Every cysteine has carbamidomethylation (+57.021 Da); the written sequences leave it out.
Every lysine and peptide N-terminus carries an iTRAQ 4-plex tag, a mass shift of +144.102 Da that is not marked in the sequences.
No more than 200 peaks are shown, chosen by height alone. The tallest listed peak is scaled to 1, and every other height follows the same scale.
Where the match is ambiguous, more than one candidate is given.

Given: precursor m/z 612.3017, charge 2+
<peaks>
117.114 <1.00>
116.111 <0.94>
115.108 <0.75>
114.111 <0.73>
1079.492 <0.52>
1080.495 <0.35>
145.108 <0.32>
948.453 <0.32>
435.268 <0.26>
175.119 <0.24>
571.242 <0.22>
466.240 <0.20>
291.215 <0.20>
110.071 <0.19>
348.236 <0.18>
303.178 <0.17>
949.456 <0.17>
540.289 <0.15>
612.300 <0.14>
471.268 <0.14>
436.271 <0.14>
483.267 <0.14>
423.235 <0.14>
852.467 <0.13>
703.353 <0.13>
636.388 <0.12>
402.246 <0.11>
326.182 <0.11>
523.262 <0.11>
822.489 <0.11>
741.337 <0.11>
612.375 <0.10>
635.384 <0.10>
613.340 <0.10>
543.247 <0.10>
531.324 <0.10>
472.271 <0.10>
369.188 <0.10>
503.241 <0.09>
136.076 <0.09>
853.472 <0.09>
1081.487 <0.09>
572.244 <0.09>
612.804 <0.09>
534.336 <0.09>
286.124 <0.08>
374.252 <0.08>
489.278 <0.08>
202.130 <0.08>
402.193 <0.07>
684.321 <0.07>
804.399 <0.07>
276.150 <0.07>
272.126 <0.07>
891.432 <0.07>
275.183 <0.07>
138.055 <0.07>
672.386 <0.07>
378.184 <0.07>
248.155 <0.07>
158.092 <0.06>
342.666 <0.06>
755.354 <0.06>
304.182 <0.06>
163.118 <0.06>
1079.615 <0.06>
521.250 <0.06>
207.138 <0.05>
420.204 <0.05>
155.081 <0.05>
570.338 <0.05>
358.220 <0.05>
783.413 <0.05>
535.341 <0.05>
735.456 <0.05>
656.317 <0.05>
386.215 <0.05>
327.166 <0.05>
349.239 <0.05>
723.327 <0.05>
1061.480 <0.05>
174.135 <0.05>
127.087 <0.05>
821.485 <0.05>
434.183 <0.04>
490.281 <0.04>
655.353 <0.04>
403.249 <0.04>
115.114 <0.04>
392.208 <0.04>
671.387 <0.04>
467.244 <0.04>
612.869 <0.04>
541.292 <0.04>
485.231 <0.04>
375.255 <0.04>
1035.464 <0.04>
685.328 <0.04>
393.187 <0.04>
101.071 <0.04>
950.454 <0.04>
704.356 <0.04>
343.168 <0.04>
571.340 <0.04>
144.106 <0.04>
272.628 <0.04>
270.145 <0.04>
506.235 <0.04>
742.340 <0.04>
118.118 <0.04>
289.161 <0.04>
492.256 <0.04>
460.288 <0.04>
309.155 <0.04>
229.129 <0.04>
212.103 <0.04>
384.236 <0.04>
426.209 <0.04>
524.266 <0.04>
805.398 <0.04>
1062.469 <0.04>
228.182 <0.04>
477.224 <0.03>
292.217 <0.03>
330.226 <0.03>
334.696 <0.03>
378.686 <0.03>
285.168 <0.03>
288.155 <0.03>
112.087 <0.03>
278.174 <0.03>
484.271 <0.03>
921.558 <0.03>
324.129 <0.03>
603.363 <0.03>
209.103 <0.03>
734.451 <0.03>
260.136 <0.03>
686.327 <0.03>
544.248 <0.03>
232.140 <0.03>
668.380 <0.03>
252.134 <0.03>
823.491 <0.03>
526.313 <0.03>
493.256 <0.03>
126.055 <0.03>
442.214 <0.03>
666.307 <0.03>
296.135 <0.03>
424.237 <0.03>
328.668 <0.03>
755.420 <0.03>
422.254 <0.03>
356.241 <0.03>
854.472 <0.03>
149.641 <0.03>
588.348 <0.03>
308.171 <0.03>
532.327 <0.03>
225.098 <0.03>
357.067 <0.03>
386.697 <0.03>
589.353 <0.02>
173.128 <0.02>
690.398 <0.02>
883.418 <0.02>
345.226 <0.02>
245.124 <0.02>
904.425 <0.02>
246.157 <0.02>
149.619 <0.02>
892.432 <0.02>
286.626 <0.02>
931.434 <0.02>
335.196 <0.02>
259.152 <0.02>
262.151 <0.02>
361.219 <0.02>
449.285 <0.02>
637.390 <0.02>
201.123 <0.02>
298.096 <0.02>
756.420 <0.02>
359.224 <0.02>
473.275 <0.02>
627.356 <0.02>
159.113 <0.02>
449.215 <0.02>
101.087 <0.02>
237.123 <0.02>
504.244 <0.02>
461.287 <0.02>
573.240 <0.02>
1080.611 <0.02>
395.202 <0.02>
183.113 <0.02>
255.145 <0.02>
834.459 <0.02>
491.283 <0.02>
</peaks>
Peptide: MGSTYGPPGGR (firm, 99%)
Backbone bonds with an ion: 10 of 10; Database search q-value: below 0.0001; Species: Mus musculus; Measured neutral mass: 1222.589 Da
Annotated peaks:
112.087,immonium R-NH3
114.111,reporter
115.108,reporter
115.114,reporter
116.111,reporter
117.114,reporter
118.118,reporter M+1
136.076,immonium Y
145.108,cleaved tag
158.092,y1-NH3+
175.119,y1+
212.103,internal-PGG
232.140,y2+
248.155,a1+
252.134,internal-GPP
276.150,b1+
289.161,y3+
309.155,internal-GPPG
369.188,y4-NH3+
386.215,y4+
392.208,a3+
402.193,b3-H2O+
420.204,b3+
466.240,y5-NH3+
467.244,y5-NH3+ M+1
483.267,y5+
484.271,y5+ M+1
493.256,a4+
503.241,b4-H2O+
504.244,b4-H2O+ M+1
521.250,b4+
523.262,y6-NH3+
524.266,y6-NH3+ M+1
540.289,y6+
541.292,y6+ M+1
612.300,precursor++
612.804,precursor++ M+1
656.317,a5+
666.307,b5-H2O+
684.321,b5+
685.328,b5+ M+1
686.327,b5+ M+2
703.353,y7+
704.356,y7+ M+1
723.327,b6-H2O+
741.337,b6+
742.340,b6+ M+1
804.399,y8+
805.398,y8+ M+1
891.432,y9+
892.432,y9+ M+1
931.434,y10-NH3+
948.453,y10+
949.456,y10+ M+1
950.454,y10+ M+2

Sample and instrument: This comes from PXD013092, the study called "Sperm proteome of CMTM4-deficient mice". The sample was sourced from Mus musculus. Recorded for this sample: material: sperm; itraq mix: Cmtm4 knockout and wild type. enzyme=trypsin. MS instrument: Q Exactive.